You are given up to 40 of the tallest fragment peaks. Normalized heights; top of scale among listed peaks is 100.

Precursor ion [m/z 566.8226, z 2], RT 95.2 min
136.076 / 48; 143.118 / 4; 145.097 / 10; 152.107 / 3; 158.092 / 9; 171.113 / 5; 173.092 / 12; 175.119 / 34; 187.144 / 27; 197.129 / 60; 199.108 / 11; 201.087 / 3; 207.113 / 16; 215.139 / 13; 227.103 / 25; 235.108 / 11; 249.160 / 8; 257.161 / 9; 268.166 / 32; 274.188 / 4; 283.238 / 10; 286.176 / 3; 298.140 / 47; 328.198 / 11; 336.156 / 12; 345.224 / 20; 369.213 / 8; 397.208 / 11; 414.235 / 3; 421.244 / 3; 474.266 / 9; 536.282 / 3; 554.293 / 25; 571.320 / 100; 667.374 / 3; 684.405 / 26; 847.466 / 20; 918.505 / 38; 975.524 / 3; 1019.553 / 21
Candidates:
* ITAYIPEAVR - very high, 99%
Backbone bonds with an ion: 9 of 9
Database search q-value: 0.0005
From protein: Vitellogenin (MGAL_10B083961, A0A8B6F3S5)
Protein positions: 618-627
Taxon: Mytilus galloprovincialis
Ion assignments: imm(Y) at 136.076, int. AV-CO at 143.118, int. TA-CO at 145.097, y1-NH3 at 158.092, int. AV at 171.113, int. TA at 173.092, y1 at 175.119, a2 at 187.144, b2-H2O at 197.129, int. PE-CO at 199.108, int. EA at 201.087, int. AY-CO at 207.113, b2 at 215.139, int. PE at 227.103, int. AY at 235.108, y2-NH3 at 257.161, b3-H2O at 268.166, y2 at 274.188, b3 at 286.176, int. PEA at 298.140, y3-NH3 at 328.198, int. TAY at 336.156, y3 at 345.224, int. PEAV at 397.208, y4 at 474.266, y5-NH3 at 554.293, y5 at 571.320, y6-NH3 at 667.374, y6 at 684.405, y7 at 847.466, y8 at 918.505, y9 at 1019.553

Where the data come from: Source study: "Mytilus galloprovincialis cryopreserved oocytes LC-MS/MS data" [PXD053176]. The sample was obtained from Mytilus galloprovincialis. Conditions of this sample: material: oocytes; multiplexed conditions: seawater control, DMSO 1.5 M, ethylene glycol 1.5 M, each cryoprotectant with flash freezing or monitored slow freezing; fraction: 2. Digested with trypsin. Spectra from LTQ Orbitrap Elite.